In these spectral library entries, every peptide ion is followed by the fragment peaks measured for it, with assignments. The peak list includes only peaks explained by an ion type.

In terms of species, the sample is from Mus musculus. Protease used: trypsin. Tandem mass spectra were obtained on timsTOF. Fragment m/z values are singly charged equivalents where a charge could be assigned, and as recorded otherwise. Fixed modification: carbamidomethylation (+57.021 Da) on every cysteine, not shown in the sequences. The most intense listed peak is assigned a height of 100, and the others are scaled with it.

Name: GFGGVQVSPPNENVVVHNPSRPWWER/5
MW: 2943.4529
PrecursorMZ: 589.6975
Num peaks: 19
205.097 6 b2
234.124 15 a3
262.119 11 b3
412.254 7 internal NVVV
418.213 6 b5
546.275 8 b6
714.353 7 b8-H2O
888.456 10 y14++
1010.003 8 y16++
1107.057 8 y18++
1113.559 15 y8
1227.597 14 y9
1364.665 21 y10
1463.736 19 y11
1562.804 24 y12
1904.956 8 y15
2116.049 63 y17
2196.088 8 y18-NH3
2213.101 100 y18
Confidence in the match: high, 99%